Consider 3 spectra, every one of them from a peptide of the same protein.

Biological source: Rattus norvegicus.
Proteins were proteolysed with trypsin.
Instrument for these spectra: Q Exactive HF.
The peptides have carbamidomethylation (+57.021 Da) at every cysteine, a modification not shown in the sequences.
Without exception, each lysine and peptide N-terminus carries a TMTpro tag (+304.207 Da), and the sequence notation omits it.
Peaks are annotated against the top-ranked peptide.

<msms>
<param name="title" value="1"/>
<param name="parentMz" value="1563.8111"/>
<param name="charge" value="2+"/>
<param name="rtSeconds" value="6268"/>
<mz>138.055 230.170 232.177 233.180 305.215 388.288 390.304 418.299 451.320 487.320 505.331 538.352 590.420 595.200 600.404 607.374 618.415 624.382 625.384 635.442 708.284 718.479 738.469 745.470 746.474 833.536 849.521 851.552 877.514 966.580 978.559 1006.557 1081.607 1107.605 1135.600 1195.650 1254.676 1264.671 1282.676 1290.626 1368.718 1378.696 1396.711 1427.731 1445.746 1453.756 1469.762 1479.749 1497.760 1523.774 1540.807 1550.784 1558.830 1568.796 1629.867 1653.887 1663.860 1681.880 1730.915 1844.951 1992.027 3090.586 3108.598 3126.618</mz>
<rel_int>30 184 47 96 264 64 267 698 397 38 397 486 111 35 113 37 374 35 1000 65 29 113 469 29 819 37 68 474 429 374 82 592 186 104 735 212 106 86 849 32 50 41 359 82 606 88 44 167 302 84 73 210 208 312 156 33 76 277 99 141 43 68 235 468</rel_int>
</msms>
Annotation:
305.215: intact tag
390.304: a1+
418.299: b1+
451.320: y1+
487.320: b2-H2O+
505.331: b2+
538.352: y2+
590.420: a3+
600.404: b3-H2O+
607.374: y3-H2O+
618.415: b3+
625.384: y3+
718.479: a4+
738.469: y4+
746.474: b4+
833.536: y5-H2O+
849.521: a5+
851.552: y5+
877.514: b5+
966.580: y6+
978.559: a6+
1006.557: b6+
1081.607: y7+
1107.605: a7+
1135.600: b7+
1195.650: y8+
1254.676: a8+
1282.676: b8+
1368.718: a9+
1378.696: b9-H2O+
1396.711: b9+
1427.731: y10-H2O+
1445.746: y10+
1469.762: a10+
1479.749: b10-H2O+
1497.760: b10+
1540.807: y11-H2O+
1550.784: b11-H2O+
1558.830: y11+
1568.796: b11+
1629.867: y12+
1653.887: a12+
1663.860: b12-H2O+
1681.880: b12+
1730.915: y13+
1844.951: b13+
1992.027: y15+
3126.618: parent+
Best match: ISLQMEEFNTAIYSNDDLLSSK (0.99)

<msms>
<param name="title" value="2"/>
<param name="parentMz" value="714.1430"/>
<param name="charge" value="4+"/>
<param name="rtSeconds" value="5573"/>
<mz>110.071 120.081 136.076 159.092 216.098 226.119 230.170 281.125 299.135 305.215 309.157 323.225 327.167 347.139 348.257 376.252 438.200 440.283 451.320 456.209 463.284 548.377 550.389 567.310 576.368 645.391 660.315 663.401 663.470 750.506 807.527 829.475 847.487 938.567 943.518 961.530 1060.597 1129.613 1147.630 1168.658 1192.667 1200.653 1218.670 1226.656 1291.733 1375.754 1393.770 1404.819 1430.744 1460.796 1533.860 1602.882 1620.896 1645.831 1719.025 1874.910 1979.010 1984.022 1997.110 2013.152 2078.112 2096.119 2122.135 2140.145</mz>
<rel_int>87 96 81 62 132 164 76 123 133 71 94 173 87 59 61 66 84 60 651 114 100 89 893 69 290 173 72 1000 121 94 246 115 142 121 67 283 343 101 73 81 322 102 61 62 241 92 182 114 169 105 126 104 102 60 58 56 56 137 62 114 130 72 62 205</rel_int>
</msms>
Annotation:
226.119: int. PQ
281.125: int. PSN-H2O
299.135: int. PSN
305.215: intact tag
309.157: int. PQT-H2O
327.167: int. PQT
348.257: a1+
376.252: b1+
451.320: y1+
456.209: int. EPQT
463.284: b2+
548.377: a3+
550.389: y2+
576.368: b3+
645.391: b4-H2O+
663.401: b4+
663.470: y3+
750.506: y4+
807.527: y5+
829.475: b6-H2O+
847.487: b6+
938.567: y6+
943.518: b7-H2O+
961.530: b7+
1060.597: b8+
1129.613: b9-H2O+
1147.630: b9+
1168.658: y8+
1200.653: b10-H2O+
1218.670: b10+
1375.754: y10-H2O+
1393.770: y10+
1460.796: b12+
Best match: ASISPSNVSALEPQTEMGSIVK (0.99)

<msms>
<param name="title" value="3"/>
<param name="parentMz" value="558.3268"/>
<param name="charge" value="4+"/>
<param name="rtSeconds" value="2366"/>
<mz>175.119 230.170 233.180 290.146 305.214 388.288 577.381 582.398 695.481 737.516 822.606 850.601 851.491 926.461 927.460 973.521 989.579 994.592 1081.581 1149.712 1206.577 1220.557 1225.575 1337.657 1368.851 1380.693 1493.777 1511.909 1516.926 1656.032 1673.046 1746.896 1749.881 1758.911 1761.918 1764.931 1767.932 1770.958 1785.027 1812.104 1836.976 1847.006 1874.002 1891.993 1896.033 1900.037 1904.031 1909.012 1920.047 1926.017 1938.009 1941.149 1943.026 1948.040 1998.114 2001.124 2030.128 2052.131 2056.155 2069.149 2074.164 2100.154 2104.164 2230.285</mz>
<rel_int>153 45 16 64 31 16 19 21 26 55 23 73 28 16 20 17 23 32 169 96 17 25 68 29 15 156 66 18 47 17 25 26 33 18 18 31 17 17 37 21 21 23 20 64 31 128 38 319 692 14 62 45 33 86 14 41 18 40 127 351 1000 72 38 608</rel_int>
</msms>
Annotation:
175.119: y1+
290.146: y2+
305.214: intact tag
737.516: b1+
822.606: a2+
850.601: b2+
851.491: y4+
1081.581: y6+
1149.712: b5+
1380.693: y9+
1493.777: y10+
1812.104: b8+
1941.149: b9+
2230.285: parent+
Best match: KLPSDTEKEDR (0.99)

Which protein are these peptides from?
Reticulon-4 (Rtn4, Q9JK11).

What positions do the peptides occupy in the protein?
ISLQMEEFNTAIYSNDDLLSSK (802-823), ASISPSNVSALEPQTEMGSIVK (919-940), KLPSDTEKEDR (951-961).

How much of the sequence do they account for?
Sequence coverage is 5% (55 of 1163 residues).